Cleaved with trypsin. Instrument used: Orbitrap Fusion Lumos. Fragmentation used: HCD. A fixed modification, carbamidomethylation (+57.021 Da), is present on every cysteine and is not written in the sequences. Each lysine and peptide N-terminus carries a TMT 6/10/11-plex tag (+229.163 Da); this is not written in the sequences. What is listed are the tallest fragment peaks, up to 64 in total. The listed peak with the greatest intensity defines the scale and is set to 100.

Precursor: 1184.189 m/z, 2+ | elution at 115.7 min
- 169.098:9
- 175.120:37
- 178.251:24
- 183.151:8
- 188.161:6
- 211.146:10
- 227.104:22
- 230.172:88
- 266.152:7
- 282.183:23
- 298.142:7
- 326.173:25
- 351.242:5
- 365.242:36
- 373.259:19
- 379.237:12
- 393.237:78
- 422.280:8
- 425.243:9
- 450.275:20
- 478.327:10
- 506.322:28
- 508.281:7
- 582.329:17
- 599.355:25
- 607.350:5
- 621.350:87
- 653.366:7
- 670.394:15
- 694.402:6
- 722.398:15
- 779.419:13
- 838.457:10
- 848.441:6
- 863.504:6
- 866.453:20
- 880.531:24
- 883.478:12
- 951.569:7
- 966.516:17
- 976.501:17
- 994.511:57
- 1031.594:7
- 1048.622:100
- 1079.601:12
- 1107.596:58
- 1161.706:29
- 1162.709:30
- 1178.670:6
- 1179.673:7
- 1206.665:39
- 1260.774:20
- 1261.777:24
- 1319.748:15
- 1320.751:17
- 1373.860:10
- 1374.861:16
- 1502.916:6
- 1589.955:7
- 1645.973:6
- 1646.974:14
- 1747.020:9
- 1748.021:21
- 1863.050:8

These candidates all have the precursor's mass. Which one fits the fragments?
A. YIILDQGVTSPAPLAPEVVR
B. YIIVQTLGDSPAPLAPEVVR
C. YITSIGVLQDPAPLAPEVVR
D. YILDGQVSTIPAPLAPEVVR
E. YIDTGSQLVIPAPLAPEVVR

The answer is E. Matched b and y ions per candidate: 10 for A, 10 for B, 12 for C, 12 for D and 22 for E.

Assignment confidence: secure, 99%
Labelled peaks:
- internal PA, 169.098
- y1, 175.120
- internal IP-CO, 183.151
- internal IP, 211.146
- internal PE, 227.104
- cleaved tag, 230.172
- internal PAP, 266.152
- internal IPA, 282.183
- internal APE, 298.142
- internal PEV, 326.173
- a1, 365.242
- y3, 373.259
- internal IPAP, 379.237
- b1, 393.237
- internal PEVV, 425.243
- internal PAPLA, 450.275
- a2, 478.327
- b2, 506.322
- internal PLAPE, 508.281
- y5-NH3, 582.329
- y5, 599.355
- internal PLAPEV, 607.350
- b3, 621.350
- y6-NH3, 653.366
- y6, 670.394
- a4, 694.402
- b4, 722.398
- b5, 779.419
- a6, 838.457
- b6-H2O, 848.441
- y8-NH3, 863.504
- b6, 866.453
- y8, 880.531
- y9, 951.569
- a7, 966.516
- b7-H2O, 976.501
- b7, 994.511
- y10-NH3, 1031.594
- y10, 1048.622
- a8, 1079.601
- b8, 1107.596
- y11, 1161.706
- y11 13C, 1162.709
- a9, 1178.670
- a9 13C, 1179.673
- b9, 1206.665
- y12, 1260.774
- y12 13C, 1261.777
- b10, 1319.748
- b10 13C, 1320.751
- y13, 1373.860
- y13 13C, 1374.861
- y16, 1645.973
- y17, 1747.020